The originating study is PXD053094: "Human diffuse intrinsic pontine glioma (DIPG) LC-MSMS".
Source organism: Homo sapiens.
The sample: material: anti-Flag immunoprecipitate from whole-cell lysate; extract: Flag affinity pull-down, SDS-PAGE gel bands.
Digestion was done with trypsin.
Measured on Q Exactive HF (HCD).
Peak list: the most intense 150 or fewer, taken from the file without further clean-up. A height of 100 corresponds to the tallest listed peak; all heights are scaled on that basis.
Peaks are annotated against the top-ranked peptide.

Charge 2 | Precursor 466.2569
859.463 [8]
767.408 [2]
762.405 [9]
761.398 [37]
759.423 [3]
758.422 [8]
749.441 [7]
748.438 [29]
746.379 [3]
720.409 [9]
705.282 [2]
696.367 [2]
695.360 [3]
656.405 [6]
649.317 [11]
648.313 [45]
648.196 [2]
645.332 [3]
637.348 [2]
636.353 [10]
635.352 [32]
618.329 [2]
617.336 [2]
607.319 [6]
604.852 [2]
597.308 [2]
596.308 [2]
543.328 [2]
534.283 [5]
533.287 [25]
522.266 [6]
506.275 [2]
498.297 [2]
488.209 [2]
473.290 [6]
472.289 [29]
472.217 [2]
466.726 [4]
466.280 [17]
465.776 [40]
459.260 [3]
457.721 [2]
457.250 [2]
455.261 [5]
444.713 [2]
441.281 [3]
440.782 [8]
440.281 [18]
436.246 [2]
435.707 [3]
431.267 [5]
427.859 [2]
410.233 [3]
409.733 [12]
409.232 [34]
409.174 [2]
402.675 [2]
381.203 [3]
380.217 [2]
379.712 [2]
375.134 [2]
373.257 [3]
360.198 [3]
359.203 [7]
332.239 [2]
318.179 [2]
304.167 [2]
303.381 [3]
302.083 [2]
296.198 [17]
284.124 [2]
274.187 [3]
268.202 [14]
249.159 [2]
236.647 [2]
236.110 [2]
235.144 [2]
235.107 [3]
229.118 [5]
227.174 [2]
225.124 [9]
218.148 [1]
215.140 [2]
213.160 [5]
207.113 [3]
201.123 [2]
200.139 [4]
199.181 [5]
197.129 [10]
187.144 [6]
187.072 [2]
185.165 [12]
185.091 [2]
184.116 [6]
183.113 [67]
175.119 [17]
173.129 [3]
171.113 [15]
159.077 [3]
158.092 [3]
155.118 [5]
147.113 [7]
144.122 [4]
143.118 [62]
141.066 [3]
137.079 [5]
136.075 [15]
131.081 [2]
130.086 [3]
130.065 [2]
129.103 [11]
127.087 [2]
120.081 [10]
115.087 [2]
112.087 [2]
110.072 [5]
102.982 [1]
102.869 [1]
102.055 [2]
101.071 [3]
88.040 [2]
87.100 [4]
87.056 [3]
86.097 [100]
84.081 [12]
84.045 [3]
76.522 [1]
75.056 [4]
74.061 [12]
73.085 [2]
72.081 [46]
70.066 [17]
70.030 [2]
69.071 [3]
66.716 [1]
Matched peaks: 175.12 y1, 274.19 y2, 373.26 y3, 533.29 y4, 648.31 y5, 761.40 y6, 381.20 y6²⁺, 171.11 b2, 158.09 y1-NH3, 143.12 a2, 457.25 parent-H2O²⁺, 375.13 int(DC(cam)V), 72.08 V immonium, 86.10 L/I immonium, 88.04 D immonium, 112.09 R-NH3 immonium, 73.09 V immonium iso1, 87.10 L/I immonium iso1, 144.12 a2 iso1, 649.32 y5 iso1, 762.41 y6 iso1
Potential peptides:
1) GIIDC(cam)VVR (99%)
Theoretical neutral mass: 930.4957 Da; Precursor mass error: +3.8 ppm